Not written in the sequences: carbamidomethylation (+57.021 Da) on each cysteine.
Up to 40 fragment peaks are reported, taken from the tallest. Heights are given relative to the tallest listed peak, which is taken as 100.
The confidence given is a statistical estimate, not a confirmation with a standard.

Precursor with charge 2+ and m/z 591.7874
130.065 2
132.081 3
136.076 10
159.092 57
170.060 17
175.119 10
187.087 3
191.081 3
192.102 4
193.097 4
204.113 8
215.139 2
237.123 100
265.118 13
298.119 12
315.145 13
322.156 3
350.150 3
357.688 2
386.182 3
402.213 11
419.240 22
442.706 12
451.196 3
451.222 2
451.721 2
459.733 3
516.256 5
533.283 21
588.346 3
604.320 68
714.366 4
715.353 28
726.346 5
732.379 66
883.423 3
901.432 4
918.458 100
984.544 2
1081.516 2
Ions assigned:
- y1 +R, 175.119
- y3 +PF, 419.240
- y4 +N, 533.283
- y5 +A, 604.320
- y6 +Q, 732.379
- y7 +W, 918.458
- y7²⁺, 459.733
- y8 +Y, 1081.516
- b2 +TY, 265.118
- b3 +W, 451.196
- y3-NH3, 402.213
- y4-NH3, 516.256
- y6-NH3, 715.353
- y7-NH3, 901.432
- y7-NH3²⁺, 451.222
- a2, 237.123
- internal-WQ, 315.145
- internal-YW-CO, 322.156
- internal-YW, 350.150
- internal-WQA, 386.182
- imm Y, 136.076
- imm W, 159.092
- y7-NH3²⁺ M+1, 451.721
Suggested sequence: TYWQANPFR
Probability correct: 99%
Close rivals: n/a
Theoretical neutral mass: 1181.5618 Da | Precursor mass error: -1.3 ppm | Organism: Homo sapiens | Measured neutral mass: 1181.560 Da | Peptide ends: one end was not made by the enzyme | Order taken from the database: P7-F8

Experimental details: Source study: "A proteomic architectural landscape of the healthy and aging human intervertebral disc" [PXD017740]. The sample material stems from Homo sapiens. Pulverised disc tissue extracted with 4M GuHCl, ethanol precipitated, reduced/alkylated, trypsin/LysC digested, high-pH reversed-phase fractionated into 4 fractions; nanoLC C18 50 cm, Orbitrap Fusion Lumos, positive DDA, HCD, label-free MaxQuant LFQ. Experimental condition: material: intervertebral disc; extract: 4M guanidine hydrochloride extract, tryptic peptides; fraction: high pH reversed-phase fraction 2. Digestion protease: trypsin. Acquisition: HCD on Orbitrap Fusion Lumos.